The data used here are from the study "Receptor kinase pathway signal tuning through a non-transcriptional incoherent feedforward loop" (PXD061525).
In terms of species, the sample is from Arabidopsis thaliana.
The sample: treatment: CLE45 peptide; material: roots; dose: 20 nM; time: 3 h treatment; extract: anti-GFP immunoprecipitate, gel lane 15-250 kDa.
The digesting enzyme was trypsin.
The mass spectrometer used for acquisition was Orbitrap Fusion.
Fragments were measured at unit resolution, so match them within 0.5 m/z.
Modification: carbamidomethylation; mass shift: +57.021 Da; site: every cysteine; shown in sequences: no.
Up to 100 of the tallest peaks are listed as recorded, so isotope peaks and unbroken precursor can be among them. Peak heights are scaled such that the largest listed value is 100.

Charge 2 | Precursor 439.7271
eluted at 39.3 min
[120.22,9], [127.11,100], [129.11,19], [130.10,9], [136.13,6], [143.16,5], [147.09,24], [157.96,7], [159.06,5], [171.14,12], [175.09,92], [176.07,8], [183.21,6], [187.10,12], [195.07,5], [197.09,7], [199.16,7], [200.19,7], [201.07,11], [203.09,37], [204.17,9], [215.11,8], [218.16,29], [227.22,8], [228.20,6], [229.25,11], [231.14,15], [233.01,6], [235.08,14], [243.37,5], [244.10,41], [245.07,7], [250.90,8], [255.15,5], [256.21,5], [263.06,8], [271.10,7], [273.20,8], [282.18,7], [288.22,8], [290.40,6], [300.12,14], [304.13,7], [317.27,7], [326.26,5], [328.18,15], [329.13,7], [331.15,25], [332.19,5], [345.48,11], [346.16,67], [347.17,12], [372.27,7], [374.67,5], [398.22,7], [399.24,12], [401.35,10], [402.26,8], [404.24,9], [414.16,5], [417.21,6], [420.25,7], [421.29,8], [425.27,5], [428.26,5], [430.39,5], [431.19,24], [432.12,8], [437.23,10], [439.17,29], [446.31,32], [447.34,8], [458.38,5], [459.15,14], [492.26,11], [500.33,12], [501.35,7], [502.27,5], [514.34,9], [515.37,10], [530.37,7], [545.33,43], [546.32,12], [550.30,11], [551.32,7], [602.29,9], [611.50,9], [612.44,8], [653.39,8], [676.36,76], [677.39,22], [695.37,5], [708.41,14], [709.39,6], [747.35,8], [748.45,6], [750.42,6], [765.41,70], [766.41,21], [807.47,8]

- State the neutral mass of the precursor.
  Multiplying (m/z − 1.00728) by 2 gives a neutral mass of 877.440 Da.

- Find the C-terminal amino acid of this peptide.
  Lysine [K].

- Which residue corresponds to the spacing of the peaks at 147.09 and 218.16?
  A gap of 71.07 fits alanine (A), residue mass 71.04.

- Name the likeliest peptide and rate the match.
  AMMVDLAK (almost certain, 99%)

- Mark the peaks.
  129.11	y1-H2O
147.09	y1
175.09	a2
201.07	y2-NH3
203.09	b2
218.16	y2
331.15	y3
404.24	y7++
428.26	y4-H2O
446.31	y4
447.34	y4 isotope
545.33	y5
546.32	y5 isotope
676.36	y6
677.39	y6 isotope
807.47	y7